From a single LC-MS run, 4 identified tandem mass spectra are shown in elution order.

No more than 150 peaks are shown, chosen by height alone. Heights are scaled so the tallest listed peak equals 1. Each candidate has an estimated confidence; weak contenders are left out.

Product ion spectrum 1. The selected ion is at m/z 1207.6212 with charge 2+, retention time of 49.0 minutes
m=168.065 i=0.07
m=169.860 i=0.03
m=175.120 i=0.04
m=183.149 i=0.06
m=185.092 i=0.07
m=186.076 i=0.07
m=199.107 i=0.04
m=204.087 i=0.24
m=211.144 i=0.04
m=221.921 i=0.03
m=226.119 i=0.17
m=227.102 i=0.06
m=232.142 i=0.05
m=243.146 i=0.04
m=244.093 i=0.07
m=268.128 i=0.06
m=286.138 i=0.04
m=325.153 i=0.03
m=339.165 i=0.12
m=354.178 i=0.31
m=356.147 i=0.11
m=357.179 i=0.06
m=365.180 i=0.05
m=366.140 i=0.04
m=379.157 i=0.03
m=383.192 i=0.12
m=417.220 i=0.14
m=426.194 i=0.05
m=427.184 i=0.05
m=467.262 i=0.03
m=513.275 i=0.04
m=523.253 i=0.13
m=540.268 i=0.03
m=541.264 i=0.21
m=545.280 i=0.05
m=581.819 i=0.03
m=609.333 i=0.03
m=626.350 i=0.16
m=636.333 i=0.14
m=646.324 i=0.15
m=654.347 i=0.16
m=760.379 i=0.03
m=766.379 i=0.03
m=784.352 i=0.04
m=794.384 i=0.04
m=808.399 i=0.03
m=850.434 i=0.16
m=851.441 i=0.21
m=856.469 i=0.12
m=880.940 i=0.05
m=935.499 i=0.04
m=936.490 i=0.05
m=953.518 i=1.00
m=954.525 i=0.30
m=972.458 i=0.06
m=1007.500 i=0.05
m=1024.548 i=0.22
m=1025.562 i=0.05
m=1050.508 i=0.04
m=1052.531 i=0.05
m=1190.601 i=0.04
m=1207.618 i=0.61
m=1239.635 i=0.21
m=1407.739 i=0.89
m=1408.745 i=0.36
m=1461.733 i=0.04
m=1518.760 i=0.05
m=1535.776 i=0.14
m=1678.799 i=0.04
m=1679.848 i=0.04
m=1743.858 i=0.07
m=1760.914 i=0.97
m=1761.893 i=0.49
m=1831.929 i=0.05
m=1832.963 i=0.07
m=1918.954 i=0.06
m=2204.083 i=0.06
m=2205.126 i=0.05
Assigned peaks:
y1 +R 175.120
y2 +G 232.142
y4 +GQ 417.220
y5 +Q 545.280
y6 +T 646.324
y8 +PL 856.469
y9 +P 953.518
y10 +A 1024.548
y12 +SQ 1239.635
y14 +PA 1407.739
y15 +Q 1535.776
y17 +PQ 1760.914
y17++ 880.940
y18 +A 1831.929
y19 +S 1918.954
y22 +SPT 2204.083
b2 +LP 211.144
b7 654.347
b10 +PQQ 1007.500
b15 1461.733
y9-H2O 935.499
y9-NH3 936.490
y15-NH3 1518.760
y17-NH3 1743.858
y21-NH3++ 1050.508
b7-H2O 636.333
a2 183.149
a7 626.350
prec++ 1207.618
int. PS 185.092
int. PT 199.107
int. PQ 226.119
int. SPT-H2O 268.128
int. SPT 286.138
int. PQQ 354.178
int. PSPT 383.192
int. PSPTSA 541.264
y9 iso1 954.525
y14 iso1 1408.745
Best hit: LPSPTSAPQQPASQAPPLTQGQGR
Match probability: 0.99
Elemental formula: C103H168N32O35
Calculated mass: 2413.2350 Da

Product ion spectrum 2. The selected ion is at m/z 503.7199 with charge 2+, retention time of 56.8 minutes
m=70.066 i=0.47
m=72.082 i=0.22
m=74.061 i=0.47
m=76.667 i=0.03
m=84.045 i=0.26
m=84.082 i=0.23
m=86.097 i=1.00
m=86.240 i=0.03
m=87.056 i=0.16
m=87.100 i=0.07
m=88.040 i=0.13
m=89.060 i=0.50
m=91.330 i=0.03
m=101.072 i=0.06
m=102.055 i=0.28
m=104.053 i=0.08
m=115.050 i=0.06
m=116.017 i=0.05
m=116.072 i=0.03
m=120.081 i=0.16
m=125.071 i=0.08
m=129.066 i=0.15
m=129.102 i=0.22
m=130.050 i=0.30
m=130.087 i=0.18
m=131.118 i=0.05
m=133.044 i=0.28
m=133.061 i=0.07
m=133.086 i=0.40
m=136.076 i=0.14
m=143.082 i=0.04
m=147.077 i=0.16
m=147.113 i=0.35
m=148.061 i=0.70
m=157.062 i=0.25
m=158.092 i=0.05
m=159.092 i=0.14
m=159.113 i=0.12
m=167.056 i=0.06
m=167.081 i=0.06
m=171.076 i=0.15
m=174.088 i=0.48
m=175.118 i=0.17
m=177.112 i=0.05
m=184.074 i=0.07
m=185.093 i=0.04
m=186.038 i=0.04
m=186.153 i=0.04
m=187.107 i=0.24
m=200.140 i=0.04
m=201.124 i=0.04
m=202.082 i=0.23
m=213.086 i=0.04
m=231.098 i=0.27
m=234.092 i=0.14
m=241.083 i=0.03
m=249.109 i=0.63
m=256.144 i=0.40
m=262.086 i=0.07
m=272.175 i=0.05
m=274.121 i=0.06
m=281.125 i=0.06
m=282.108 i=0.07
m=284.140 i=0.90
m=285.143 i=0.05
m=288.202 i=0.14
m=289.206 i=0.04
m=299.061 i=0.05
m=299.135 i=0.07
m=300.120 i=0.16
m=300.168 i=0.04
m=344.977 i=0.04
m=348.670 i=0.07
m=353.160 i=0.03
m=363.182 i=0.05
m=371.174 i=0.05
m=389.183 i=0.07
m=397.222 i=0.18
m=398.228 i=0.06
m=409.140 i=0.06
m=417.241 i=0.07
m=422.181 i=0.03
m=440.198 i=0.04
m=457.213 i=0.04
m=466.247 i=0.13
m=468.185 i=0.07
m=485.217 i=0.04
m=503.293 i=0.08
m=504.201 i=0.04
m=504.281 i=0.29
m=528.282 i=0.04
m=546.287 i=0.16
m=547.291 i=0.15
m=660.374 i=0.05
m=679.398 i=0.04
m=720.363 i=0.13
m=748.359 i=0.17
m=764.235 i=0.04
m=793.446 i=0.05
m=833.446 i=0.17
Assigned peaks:
y1 +E 148.061
y2 +T 249.109
y3 +C(cam) 409.140
b2 +NS 202.082
b3 +P 299.135
b4 +W 485.217
y1-H2O 130.050
y2-H2O 231.098
b2-H2O 184.074
b3-H2O 281.125
b3-NH3 282.108
b4-NH3 468.185
a1 87.056
a2 174.088
int. SPW-H2O 353.160
int. SPW 371.174
int. PWL 397.222
Imm-P 70.066
Imm-T 74.061
Imm-E-H2O 84.045
Imm-L/I 86.097
Imm-E 102.055
Imm-C(cam) 133.044
Imm-W 159.092
Imm-L/I iso1 87.100
int. PWL iso1 398.228
Best hit: NSPWLC(cam)TE
Match probability: 0.99
Elemental formula: C43H63N11O15S
Calculated mass: 1005.4226 Da

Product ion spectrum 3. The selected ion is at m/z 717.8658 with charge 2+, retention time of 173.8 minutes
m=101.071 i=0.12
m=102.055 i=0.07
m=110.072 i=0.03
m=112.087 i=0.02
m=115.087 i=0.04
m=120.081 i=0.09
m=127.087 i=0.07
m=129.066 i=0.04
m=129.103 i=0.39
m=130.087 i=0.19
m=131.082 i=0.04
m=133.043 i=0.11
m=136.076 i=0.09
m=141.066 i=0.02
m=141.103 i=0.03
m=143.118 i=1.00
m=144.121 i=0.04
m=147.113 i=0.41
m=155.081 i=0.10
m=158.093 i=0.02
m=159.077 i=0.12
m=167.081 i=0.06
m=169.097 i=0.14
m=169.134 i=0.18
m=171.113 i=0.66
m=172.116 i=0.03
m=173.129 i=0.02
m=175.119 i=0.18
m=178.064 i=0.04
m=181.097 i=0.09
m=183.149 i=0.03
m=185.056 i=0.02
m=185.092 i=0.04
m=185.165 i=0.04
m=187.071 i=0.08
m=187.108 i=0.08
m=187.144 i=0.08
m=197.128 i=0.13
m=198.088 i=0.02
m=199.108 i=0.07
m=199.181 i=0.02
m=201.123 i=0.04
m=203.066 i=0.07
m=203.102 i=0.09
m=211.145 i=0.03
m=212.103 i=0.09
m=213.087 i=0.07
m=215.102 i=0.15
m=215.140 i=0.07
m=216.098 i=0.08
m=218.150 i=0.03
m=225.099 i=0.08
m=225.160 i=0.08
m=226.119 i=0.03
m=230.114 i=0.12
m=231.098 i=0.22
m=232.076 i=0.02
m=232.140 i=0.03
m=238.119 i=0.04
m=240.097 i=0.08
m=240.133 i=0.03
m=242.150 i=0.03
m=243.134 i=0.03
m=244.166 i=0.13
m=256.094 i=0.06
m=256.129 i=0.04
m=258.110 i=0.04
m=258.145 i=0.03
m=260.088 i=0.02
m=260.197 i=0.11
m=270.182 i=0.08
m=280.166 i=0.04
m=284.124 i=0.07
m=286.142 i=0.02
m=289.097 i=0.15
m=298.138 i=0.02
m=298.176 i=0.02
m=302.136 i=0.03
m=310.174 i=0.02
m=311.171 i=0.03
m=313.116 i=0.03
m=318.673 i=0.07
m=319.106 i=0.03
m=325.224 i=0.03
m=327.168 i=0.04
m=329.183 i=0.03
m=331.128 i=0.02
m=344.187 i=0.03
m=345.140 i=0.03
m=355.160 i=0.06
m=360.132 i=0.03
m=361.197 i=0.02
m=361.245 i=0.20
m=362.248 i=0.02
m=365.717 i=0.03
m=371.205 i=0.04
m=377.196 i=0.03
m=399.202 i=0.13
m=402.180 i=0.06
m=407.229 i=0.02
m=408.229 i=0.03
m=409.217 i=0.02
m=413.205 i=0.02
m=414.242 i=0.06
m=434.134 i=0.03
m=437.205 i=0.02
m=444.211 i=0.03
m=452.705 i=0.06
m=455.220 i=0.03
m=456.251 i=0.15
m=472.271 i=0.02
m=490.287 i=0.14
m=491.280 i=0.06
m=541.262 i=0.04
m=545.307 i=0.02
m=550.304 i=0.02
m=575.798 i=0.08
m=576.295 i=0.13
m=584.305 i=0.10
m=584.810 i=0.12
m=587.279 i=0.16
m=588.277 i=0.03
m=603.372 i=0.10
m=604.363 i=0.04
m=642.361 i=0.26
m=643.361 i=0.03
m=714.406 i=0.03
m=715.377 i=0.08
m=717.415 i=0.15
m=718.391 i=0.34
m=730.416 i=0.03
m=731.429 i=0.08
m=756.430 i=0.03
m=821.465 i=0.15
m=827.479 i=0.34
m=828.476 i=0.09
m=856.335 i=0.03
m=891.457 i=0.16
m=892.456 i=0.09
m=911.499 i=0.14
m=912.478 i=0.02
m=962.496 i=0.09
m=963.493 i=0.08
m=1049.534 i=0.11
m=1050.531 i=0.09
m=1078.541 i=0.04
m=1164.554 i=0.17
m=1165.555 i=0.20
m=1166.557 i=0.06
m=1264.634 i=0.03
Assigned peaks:
y1 +K 147.113
y2 +L 260.197
y3 +T 361.245
y4 +E 490.287
y5 +L 603.372
y6 +Q 731.429
y7 +C(cam) 891.457
y8 +A 962.496
y9 +S 1049.534
y10 +D 1164.554
b2 +GL 171.113
b3 +V 270.182
y1-H2O 129.103
y1-NH3 130.087
y4-H2O 472.271
y6-NH3 714.406
a2 143.118
int. VDS-H2O 284.124
int. VDS 302.136
int. SAC(cam) 319.106
int. AC(cam)Q 360.132
int. C(cam)QL 402.180
int. DSAC(cam) 434.134
Imm-Q 101.071
Imm-E 102.055
Imm-C(cam) 133.043
a2 iso1 144.121
b2 iso1 172.116
y3 iso1 362.248
y7 iso1 892.456
y8 iso1 963.493
y9 iso1 1050.531
y10 iso1 1165.555
y10 iso2 1166.557
Best hit: GLVDSAC(cam)QLETLK with an M+1 precursor
Match probability: 0.90
Elemental formula: C60H104N16O22S
Calculated mass: 1432.7232 Da

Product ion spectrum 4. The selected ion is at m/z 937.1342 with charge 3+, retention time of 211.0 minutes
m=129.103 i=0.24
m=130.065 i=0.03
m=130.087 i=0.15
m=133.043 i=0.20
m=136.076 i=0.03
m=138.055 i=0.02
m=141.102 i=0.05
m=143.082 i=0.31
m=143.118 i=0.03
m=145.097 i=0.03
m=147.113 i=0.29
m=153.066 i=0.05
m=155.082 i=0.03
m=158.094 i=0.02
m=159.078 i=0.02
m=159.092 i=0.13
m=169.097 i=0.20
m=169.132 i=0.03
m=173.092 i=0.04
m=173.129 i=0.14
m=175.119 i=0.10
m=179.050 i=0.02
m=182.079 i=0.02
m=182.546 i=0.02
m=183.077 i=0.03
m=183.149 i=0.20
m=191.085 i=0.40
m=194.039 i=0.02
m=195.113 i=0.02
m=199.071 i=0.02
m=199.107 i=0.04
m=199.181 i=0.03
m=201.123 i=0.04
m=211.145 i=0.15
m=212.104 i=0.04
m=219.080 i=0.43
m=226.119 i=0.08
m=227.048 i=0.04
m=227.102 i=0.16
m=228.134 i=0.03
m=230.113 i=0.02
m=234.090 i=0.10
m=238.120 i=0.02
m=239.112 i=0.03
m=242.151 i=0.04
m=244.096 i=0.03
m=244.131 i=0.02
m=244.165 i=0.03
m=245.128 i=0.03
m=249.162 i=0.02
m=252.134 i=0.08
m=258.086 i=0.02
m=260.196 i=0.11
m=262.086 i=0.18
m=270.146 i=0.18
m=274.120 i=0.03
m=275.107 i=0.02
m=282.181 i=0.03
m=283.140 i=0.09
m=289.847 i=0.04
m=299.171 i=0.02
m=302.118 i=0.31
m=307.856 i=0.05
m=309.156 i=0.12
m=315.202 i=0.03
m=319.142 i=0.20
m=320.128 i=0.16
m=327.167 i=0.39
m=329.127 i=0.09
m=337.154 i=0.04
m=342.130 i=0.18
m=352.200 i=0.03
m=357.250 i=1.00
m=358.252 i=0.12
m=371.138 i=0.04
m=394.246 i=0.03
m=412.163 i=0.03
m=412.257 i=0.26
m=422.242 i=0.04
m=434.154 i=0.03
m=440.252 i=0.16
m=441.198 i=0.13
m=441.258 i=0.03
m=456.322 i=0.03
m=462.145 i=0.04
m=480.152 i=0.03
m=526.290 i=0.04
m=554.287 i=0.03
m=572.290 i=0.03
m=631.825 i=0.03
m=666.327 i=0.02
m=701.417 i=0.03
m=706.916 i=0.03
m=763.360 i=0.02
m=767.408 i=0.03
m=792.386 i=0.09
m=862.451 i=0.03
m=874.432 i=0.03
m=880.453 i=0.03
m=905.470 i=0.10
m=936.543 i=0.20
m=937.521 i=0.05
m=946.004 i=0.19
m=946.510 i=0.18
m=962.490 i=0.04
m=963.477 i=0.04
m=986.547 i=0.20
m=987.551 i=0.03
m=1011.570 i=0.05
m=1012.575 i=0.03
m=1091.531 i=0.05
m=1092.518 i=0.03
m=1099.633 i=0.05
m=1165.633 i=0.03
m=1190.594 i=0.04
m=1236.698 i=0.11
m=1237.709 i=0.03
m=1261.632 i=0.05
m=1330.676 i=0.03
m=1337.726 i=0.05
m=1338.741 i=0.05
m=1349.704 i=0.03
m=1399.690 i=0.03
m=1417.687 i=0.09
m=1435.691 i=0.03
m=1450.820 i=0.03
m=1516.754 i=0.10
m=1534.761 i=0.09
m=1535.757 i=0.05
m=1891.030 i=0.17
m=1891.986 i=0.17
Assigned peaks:
y1 +K 147.113
y2 +L 260.196
y3 +P 357.250
y4 +V 456.322
y7 +ASS 701.417
y10 +GEV 986.547
y11 +I 1099.633
y12 +H 1236.698
y13 +T 1337.726
y14 +L 1450.820
y18 1891.030
y18++ 946.004
y23++ 1165.633
b2 +SM 219.080
b3 +T 320.128
b4 +C(cam) 480.152
y1-H2O 129.103
y1-NH3 130.087
b3-H2O 302.118
b4-H2O 462.145
a2 191.085
int. ATG-H2O 212.104
int. ATG 230.113
int. PAT-H2O 252.134
int. PAT 270.146
int. PATG 327.167
int. C(cam)PA 329.127
int. PED 342.130
int. LTH 352.200
int. PATGI 440.252
int. PEDV 441.198
Imm-C(cam) 133.043
y3 iso1 358.252
int. PATGI iso1 441.258
y18++ iso1 946.510
y10 iso1 987.551
y12 iso1 1237.709
y13 iso1 1338.741
Best hit: SMTC(cam)PATGIPEDVLTHIGEVASSVPLK
Match probability: 0.99
Elemental formula: C121H201N31O41S2
Calculated mass: 2808.4038 Da

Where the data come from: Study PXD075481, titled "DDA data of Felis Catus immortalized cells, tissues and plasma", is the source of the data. Sample from Felis catus. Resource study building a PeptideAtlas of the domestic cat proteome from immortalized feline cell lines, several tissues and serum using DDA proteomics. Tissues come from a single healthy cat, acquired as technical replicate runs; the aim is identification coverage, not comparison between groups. Enzyme: trypsin. Spectra were recorded on Q Exactive HF using HCD fragmentation.